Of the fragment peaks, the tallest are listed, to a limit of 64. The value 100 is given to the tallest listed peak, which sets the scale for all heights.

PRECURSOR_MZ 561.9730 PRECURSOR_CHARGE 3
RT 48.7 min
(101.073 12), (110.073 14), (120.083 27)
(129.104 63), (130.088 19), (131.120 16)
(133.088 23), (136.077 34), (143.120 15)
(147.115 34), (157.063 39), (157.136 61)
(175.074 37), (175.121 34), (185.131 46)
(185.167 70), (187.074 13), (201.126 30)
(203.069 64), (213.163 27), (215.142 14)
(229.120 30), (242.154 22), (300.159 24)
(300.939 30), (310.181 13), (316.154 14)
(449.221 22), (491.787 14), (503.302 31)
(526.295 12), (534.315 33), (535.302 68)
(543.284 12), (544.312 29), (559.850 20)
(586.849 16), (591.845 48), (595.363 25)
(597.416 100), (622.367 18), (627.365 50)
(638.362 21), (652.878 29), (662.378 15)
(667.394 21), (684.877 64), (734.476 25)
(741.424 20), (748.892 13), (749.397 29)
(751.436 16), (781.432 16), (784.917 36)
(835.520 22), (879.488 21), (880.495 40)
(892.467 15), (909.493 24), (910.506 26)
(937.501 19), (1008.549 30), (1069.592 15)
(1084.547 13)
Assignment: SDLDALSM[Oxidation]THPILVR [firm, 99%]
Modifications: oxidation on M8
Formula: C72H122N20O24S
Calculated monoisotopic mass: 1682.8662 Da
Share of listed intensity explained: 38%
Organism: Carnobacterium maltaromaticum
Measured neutral mass: 1682.897 Da
Annotation:
(101.073 12) (?), (110.073 14) (Imm-H), (120.083 27) (?)
(129.104 63) (?), (130.088 19) (?), (131.120 16) (?)
(133.088 23) (?), (136.077 34) (?), (143.120 15) (?)
(147.115 34) (?), (157.063 39) (?), (157.136 61) (?)
(175.074 37) (a2), (175.121 34) (y1), (185.131 46) (?)
(185.167 70) (?), (187.074 13) (?), (201.126 30) (?)
(203.069 64) (b2), (213.163 27) (?), (215.142 14) (?)
(229.120 30) (?), (242.154 22) (?), (300.159 24) (internal LDA)
(300.939 30) (?), (310.181 13) (?), (316.154 14) (b3)
(449.221 22) (?), (491.787 14) (y8++), (503.302 31) (y9-CH4SO++)
(526.295 12) (y9-H2O++), (534.315 33) (?), (535.302 68) (y9++)
(543.284 12) (?), (544.312 29) (?), (559.850 20) (?)
(586.849 16) (?), (591.845 48) (y10++), (595.363 25) (y11-CH4SO++)
(597.416 100) (y5), (622.367 18) (?), (627.365 50) (y11++)
(638.362 21) (?), (652.878 29) (y12-CH4SO++), (662.378 15) (?)
(667.394 21) (?), (684.877 64) (y12++), (734.476 25) (y6)
(741.424 20) (y13++), (748.892 13) (?), (749.397 29) (?)
(751.436 16) (?), (781.432 16) (?), (784.917 36) (?)
(835.520 22) (y7), (879.488 21) (?), (880.495 40) (?)
(892.467 15) (?), (909.493 24) (?), (910.506 26) (?)
(937.501 19) (?), (1008.549 30) (?), (1069.592 15) (y9)
(1084.547 13) (?)

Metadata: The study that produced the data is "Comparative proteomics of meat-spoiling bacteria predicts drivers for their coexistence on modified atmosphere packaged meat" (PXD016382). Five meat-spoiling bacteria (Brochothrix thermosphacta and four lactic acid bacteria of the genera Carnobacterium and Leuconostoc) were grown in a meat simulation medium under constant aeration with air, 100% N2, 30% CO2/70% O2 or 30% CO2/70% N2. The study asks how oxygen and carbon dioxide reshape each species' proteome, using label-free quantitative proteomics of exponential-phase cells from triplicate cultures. Conditions of this sample: material: bacterial cells; medium: meat simulation medium; time: exponential growth phase. The digest was prepared with trypsin. Fragment spectra were generated by HCD and measured on Q Exactive HF-X.